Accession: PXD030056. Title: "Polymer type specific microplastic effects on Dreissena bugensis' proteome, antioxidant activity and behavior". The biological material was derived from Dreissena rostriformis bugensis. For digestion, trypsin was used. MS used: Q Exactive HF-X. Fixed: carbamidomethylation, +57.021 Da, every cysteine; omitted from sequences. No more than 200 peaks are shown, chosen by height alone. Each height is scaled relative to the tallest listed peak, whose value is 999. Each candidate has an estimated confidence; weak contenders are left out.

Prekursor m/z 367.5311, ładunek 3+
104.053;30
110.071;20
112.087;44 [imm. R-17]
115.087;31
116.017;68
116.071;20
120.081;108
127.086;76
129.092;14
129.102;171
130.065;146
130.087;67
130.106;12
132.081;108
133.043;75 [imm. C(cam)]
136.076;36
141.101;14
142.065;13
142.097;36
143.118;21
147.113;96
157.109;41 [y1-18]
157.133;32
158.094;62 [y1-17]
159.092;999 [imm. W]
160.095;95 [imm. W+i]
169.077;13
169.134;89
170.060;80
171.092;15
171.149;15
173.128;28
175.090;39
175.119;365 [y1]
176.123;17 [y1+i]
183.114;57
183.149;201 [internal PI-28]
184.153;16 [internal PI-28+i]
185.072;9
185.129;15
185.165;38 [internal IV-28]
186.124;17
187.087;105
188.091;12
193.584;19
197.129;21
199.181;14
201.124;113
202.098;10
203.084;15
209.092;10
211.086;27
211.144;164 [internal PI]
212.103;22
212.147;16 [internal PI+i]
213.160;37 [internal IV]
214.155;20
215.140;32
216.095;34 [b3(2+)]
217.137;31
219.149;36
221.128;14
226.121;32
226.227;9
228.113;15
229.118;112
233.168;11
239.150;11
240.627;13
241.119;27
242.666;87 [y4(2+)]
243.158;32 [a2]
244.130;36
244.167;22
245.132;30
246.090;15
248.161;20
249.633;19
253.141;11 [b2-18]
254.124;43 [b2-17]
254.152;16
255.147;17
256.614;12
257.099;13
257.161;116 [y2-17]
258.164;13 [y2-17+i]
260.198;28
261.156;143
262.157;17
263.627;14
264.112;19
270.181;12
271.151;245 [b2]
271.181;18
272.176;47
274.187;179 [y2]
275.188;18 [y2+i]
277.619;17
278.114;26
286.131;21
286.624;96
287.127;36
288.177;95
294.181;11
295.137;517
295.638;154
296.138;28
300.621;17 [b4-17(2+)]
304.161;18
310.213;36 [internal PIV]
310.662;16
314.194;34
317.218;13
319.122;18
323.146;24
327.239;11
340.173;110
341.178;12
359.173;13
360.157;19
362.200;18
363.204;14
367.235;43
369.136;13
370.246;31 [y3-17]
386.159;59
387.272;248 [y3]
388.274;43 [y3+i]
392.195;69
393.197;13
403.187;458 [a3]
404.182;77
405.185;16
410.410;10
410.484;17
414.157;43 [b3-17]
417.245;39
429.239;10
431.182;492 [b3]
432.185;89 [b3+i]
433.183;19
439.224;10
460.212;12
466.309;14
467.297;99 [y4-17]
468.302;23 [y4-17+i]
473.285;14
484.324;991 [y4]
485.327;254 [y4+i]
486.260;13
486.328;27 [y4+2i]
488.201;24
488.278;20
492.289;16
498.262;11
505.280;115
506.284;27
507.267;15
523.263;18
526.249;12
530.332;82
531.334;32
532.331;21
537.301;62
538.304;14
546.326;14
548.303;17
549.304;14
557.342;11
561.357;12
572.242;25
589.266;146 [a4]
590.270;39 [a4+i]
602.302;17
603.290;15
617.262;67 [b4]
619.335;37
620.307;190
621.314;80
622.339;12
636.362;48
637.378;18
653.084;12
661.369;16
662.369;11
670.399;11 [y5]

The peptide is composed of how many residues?
A total of 8 residues.

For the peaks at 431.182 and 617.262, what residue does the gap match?
Gap: 186.080 | Match: tryptophan (W) | Residue mass: 186.079

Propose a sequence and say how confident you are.
#1 RNCWPIVR: 0.99

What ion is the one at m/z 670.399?
m/z 670.399 is assigned as y5, that is, the last 5 residues (WPIVR), charge 1+.

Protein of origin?
Large ribosomal subunit protein uL2 (DPMN_139097, A0A9D4G8E8, Dreissena polymorpha), residues 193 to 200.

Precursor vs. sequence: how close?
Error in ppm: +0.5 (calculated m/z 367.5309).

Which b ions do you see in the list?
b2, b3 and b4.